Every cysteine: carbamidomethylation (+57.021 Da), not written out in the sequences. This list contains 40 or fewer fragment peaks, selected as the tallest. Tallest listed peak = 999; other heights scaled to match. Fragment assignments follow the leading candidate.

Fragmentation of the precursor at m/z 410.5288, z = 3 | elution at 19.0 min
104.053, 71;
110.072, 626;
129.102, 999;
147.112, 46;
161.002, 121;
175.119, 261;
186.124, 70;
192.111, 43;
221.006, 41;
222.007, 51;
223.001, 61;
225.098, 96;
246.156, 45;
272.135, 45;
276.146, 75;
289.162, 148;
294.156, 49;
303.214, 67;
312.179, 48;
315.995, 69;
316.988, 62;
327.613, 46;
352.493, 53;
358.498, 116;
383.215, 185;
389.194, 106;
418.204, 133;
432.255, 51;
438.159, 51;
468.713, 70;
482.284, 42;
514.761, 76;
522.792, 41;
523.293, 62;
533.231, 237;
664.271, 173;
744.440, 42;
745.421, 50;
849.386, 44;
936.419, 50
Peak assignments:
* 175.12 = y1
* 289.16 = y2
* 418.20 = y3
* 533.23 = y4
* 664.27 = y5
* 849.39 = y7
* 936.42 = y8
* 468.71 = y8++
* 358.50 = y9+++
* 294.16 = b3
* 272.14 = y2-NH3
* 276.15 = b3-H2O
* 129.10 = a2
* 186.12 = internal GK
* 225.10 = internal HS
* 104.05 = imm(M)
* 110.07 = imm(H)
Peptide matches:
1. GVHSGKMDENR (0.99)
Precursor mass error: +2.2 ppm
Explained intensity: 69%
Bond coverage: 8 of 10
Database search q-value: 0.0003
Protein match: Dihydropyrimidinase (DPYS, Q14117)
Protein positions: 363-373
Protein's organism: Homo sapiens
Neutral mass: 1228.565 Da
Residues the ladder does not order: G1-V2, G5-K6

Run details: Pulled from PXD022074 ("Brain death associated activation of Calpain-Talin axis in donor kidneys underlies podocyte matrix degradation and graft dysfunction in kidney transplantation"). The sample was taken from Homo sapiens. Sample conditions: run type: fraction series; material: kidney cortex biopsy, pooled; fraction: gel slice 12. Peptides were produced with trypsin as the protease. What were the spectra measured on? Q Exactive HF.